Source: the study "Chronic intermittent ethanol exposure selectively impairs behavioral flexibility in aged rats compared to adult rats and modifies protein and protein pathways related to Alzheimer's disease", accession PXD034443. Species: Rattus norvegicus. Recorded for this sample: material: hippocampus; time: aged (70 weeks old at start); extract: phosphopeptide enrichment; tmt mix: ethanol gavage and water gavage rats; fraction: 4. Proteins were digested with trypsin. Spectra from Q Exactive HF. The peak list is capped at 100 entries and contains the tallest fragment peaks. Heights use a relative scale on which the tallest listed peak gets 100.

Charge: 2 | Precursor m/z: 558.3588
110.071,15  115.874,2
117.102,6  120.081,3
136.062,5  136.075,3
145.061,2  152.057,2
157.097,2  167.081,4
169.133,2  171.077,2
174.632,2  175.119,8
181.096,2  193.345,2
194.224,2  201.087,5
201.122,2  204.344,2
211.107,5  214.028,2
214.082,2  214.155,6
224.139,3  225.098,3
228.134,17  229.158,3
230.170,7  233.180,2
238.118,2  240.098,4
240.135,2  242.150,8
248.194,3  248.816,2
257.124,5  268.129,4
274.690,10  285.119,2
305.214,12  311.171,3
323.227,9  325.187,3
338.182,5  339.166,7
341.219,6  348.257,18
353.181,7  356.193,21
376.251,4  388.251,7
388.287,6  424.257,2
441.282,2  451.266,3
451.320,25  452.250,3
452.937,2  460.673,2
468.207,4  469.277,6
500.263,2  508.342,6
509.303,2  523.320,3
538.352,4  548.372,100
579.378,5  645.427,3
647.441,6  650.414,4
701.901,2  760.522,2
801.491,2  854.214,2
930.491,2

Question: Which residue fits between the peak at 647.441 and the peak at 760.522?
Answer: The interval measures 113.081 and matches leucine or isoleucine (L/I), residue mass 113.084.

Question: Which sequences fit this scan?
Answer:
1. VQQLVPK(tmtpro): 98%

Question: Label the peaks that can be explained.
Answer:
b2-NH3: 211.107
QL-CO internal: 214.155
b2: 228.134
QL internal: 242.150
QQ internal: 257.124
cleaved tag: 305.214
b3-H2O: 338.182
b3-NH3: 339.166
QLV internal: 341.219
b3: 356.193
a4: 441.282
b4-H2O: 451.266
y1: 451.320
b4-NH3: 452.250
b4: 469.277
y2: 548.372
y3: 647.441
y4: 760.522

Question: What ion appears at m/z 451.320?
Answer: That peak, m/z 451.320, is y1: the last residue (K), charge 1+.

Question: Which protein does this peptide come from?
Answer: Alpha-actinin-4 (Actn4, Q9QXQ0), residues 626 to 632; it is shared, with other genes numbering 3.

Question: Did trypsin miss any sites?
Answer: No.

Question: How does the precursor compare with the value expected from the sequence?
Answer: Taking 558.3590 as the calculated m/z, the error equals -0.4 ppm.